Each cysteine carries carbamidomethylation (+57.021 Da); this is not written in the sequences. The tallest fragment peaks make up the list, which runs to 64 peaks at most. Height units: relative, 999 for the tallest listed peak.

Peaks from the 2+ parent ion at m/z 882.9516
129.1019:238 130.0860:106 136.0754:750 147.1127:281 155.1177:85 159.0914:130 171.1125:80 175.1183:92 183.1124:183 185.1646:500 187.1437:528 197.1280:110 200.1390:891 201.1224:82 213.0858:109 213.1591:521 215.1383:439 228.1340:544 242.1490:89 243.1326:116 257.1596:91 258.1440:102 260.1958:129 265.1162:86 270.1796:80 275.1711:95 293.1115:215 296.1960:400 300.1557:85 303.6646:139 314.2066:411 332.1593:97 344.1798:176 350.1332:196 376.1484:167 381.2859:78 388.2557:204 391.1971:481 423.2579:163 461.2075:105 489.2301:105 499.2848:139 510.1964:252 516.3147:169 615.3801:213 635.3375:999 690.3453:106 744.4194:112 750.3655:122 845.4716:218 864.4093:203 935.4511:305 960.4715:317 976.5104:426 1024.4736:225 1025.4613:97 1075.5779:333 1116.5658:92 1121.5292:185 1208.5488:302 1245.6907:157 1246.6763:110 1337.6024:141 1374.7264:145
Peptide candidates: {"NLYEGLVMTEVQIQK": "90%"}
Formula: C78H129N19O25S
Explained intensity: 42%
Cleavages seen: 12 of 14
From protein: GrpE protein homolog 1, mitochondrial (GRPEL1, Q9HAV7)
Organism: Homo sapiens
Precursor neutral mass: 1763.889 Da
Stretches of unproven order: N1-L2, G5-L6
Peak labels: y1-H2O 129.1019, y1-NH3 130.0860, immonium Y 136.0754, y1 147.1127, a2 200.1390, b2 228.1340, y2-H2O 257.1596, y2-NH3 258.1440, GLV internal 270.1796, y2 275.1711, EGL internal 300.1557, YEG internal 350.1332, y3 388.2557, b3 391.1971, VMTE internal 461.2075, y4-NH3 499.2848, y4 516.3147, y5 615.3801, b6 690.3453, y6 744.4194, y7 845.4716, y8 976.5104, y9 1075.5779, y11 1245.6907, y12 1374.7264

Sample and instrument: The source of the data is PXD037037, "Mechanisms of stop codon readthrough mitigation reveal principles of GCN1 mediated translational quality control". Species in the dataset: Caenorhabditis elegans and Homo sapiens. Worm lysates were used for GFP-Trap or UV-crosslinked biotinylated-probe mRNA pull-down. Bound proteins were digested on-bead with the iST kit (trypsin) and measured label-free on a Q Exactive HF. Proteins were digested with trypsin. MS/MS on Q Exactive HF, fragmentation by HCD.